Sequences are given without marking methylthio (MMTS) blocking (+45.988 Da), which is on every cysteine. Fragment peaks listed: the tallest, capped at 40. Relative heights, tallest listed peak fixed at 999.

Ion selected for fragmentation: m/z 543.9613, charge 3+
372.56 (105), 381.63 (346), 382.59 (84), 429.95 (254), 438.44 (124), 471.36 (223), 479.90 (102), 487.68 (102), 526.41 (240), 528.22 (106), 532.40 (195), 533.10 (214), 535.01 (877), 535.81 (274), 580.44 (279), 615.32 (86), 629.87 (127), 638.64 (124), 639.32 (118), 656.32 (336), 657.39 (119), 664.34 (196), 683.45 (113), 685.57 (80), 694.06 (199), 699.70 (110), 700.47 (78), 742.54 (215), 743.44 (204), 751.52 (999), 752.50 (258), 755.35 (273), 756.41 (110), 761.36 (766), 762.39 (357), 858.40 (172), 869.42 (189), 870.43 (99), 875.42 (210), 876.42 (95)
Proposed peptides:
1. KDQVGQVNPPKYEK [90%]
Elemental formula: C72H116N20O23
Precursor error: +6.0 ppm
Explained intensity: 57%
Bond coverage: 10 of 13
Protein's organism: Bemisia tabaci
Observed mass: 1628.862 Da
Fragment matches: 438.44 (y7²⁺) | 487.68 (y8²⁺) | 528.22 (b5) | 532.40 (b10²⁺) | 580.44 (y10²⁺) | 629.87 (y11²⁺) | 639.32 (b6-NH3) | 656.32 (b6) | 657.39 (b6 isotope) | 664.34 (y5) | 694.06 (y12²⁺) | 742.54 (b13²⁺ or y13-H2O²⁺) | 751.52 (y13²⁺) | 755.35 (b7) | 756.41 (b7 isotope) | 761.36 (y6) | 762.39 (y6 isotope) | 869.42 (b8) | 870.43 (b8 isotope) | 875.42 (y7) | 876.42 (y7 isotope)

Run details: The sample was taken from Bemisia tabaci. Adults ground in liquid nitrogen, TCA-acetone precipitation, urea solubilisation, DTT reduction, MMTS blocking, trypsin digestion, SPE desalting; nanoLC C18 on LTQ Orbitrap Velos, top-10 DDA, triplicate injections with blanks. Recorded for this sample: material: whole adult insects; medium: cotton seedlings. Peptides were produced with trypsin as the protease. The instrument used was LTQ Orbitrap Velos. Fragment tolerance: 0.5 m/z.